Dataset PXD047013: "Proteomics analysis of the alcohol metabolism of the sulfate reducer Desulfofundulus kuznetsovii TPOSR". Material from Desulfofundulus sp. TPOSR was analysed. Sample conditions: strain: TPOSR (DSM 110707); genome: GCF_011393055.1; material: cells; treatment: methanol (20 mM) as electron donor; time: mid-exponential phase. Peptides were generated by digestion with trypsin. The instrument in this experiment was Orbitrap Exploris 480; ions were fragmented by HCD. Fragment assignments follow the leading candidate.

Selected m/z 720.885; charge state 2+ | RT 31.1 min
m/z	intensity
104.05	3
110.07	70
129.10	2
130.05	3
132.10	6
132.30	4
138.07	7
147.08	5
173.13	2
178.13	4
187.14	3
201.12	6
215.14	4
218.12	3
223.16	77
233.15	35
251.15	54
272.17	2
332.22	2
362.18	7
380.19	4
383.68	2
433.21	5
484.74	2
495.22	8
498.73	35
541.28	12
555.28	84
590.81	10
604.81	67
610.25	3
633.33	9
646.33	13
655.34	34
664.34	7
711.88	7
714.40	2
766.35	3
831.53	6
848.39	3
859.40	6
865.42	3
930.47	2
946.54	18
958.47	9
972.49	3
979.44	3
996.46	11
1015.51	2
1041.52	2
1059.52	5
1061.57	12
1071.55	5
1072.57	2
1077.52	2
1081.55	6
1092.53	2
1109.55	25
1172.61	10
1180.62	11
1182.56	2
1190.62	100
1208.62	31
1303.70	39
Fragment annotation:
  132.10 y1
  233.15 y2
  332.22 y3
  946.54 y8
  1061.57 y9
  1190.62 y10
  1303.70 y11
  251.15 b2
  380.19 b3
  495.22 b4
  610.25 b5
  766.35 b6
  383.68 b6^2
  865.42 b7
  433.21 b7^2
  996.46 b8
  498.73 b8^2
  1109.55 b9
  555.28 b9^2
  1208.62 b10
  604.81 b10^2
  655.34 b11^2
  215.14 y2-H2O
  1172.61 y10-H2O
  362.18 b3-H2O
  848.39 b7-NH3
  979.44 b8-NH3
  646.33 b11-H2O^2
  223.16 a2
  1081.55 a9
  1180.62 a10
  711.88 p-H2O^2
  173.13 internal-VT-CO
  201.12 internal-VT
  104.05 imm(M)
  110.07 imm(H)
Candidates:
#1 HIEDDRVMLVTL (confidence 0.99)
Modified residues: none
Monoisotopic mass: 1439.7442 Da
Explained intensity: 86%
Bonds covered: 11 of 11
Source protein: NADPH-dependent 2,4-dienoyl-CoA reductase, sulfur reductase (SAMN02745219_01747, A0A1M6GIJ0)
Residues: 492-503
Specificity: one end was not made by the enzyme
Residues the ladder does not order: none